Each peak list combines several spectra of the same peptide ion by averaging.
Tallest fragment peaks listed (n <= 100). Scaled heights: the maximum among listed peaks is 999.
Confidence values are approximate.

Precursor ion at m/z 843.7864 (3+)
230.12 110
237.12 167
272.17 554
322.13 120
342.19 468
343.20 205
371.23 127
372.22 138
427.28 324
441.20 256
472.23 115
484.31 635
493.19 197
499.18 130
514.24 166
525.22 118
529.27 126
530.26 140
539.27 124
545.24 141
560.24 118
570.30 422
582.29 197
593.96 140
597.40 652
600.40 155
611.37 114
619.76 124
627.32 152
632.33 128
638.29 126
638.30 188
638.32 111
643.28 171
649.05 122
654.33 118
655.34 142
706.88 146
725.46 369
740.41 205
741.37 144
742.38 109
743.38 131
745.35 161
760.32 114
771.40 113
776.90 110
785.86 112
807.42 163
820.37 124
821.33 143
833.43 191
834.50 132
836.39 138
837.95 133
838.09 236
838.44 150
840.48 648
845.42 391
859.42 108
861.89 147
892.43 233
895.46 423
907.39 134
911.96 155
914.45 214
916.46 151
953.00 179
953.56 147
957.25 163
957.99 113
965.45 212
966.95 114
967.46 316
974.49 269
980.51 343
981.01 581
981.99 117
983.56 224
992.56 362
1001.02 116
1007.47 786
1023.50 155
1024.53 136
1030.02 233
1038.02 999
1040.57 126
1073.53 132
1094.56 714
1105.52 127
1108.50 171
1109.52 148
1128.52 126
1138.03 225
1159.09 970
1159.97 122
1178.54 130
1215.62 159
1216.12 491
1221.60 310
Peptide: VLEIDGLDYVKDESIDQILVPR
P(correct): 99%
Modifications: none | Molecular formula: C113H185N27O38 | Theoretical neutral mass: 2528.3374 Da | Matched intensity: 46% | Order not fixed by the main ion series: Y9-V10, K11-E13, P21-R22
Identified fragments: 1038.02 [y18^2], 1159.09 [y20^2], 1094.56 [y19^2], 597.40 [y5], 840.48 [y7], 484.31 [y4], 981.01 [y17^2 iso1], 272.17 [y2], 342.19 [b3], 895.46 [y15^2], 570.30 [b5], 845.42 [b15^2], 725.46 [y6], 980.51 [y17^2], 838.09 [p-17^3], 343.20 [b3 iso1], 740.41 [b7], 745.35 [b13^2], 1215.62 [y21^2], 1023.50 [b18^2], 627.32 [b6], 838.44 [y14^2 iso1], 953.56 [y8], 706.88 [y12^2], 837.95 [y14^2], 371.23 [y3], 1040.57 [y9], 472.23 [internal VKDE], 966.95 [b17^2]

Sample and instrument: The biological source of the sample is Zea mays. Frag. method: CID.